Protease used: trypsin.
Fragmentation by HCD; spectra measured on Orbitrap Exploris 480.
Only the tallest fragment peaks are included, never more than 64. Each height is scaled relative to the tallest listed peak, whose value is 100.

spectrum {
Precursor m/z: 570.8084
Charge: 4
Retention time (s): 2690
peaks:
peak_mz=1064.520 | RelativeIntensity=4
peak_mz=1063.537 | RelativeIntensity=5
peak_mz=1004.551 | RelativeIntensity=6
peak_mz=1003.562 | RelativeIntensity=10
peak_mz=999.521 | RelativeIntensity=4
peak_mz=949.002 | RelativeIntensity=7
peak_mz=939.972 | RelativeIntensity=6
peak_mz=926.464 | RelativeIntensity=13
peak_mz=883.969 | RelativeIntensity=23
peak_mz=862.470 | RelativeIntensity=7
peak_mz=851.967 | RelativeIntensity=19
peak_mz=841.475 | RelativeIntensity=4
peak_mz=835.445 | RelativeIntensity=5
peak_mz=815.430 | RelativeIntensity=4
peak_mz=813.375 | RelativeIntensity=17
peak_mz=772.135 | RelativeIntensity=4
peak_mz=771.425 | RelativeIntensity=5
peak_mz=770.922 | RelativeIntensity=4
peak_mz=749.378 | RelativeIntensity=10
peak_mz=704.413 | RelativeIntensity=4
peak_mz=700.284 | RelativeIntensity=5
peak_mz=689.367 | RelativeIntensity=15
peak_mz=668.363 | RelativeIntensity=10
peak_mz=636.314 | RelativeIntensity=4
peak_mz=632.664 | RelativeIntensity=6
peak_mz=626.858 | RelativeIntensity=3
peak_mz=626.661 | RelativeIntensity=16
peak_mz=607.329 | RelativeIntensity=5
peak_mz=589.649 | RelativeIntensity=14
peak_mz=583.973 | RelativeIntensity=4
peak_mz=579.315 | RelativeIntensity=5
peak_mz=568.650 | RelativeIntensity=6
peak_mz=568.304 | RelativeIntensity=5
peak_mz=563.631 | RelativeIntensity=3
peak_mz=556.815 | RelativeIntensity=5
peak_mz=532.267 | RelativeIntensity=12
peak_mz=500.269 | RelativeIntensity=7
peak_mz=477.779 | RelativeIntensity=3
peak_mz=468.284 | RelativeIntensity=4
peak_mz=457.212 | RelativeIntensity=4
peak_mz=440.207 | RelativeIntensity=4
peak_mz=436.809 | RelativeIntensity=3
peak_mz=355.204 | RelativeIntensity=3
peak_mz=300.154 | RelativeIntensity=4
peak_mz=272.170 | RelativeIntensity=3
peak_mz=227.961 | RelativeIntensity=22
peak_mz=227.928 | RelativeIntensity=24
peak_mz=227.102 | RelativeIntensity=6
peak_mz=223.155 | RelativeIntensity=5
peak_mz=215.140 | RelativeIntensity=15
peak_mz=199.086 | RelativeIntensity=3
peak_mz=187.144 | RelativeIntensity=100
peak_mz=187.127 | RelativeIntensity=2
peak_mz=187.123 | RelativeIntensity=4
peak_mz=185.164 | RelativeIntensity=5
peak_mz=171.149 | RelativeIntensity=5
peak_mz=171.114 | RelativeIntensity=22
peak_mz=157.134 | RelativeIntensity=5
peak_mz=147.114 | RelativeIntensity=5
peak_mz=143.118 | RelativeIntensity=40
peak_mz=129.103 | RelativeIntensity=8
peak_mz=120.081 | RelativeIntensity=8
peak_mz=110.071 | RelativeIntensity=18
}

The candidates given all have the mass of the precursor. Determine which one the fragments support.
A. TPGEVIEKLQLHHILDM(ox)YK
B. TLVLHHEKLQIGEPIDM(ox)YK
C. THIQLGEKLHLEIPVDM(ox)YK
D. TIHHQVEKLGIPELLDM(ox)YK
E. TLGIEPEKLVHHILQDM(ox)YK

TLGIEPEKLVHHILQDM(ox)YK, listed as E. b and y ion matches: 2 for A, 4 for B, 3 for C, 4 for D and 13 for E.

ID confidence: confident, 99%
Peak annotations:
* 110.071 = imm(H)
* 129.103 = y1-H2O
* 143.118 = int(LG-CO)
* 147.114 = y1
* 171.114 = int(LG)
* 187.144 = a2
* 215.140 = b2
* 227.102 = int(EP)
* 300.154 = int(GIE)
* 457.212 = y3
* 468.284 = int(PEKL)
* 500.269 = y8-CH4SO++
* 532.267 = y8++
* 589.649 = y14+++
* 632.664 = y15+++
* 689.367 = y17+++
* 704.413 = int(PEKLVH)
* 770.922 = y12++
* 771.425 = y12++ isotope
* 813.375 = y6
* 835.445 = y13++
* 851.967 = y14-CH4SO++
* 862.470 = y7-CH4SO
* 883.969 = y14++
* 926.464 = y7
* 939.972 = y15-NH3++
* 1063.537 = y8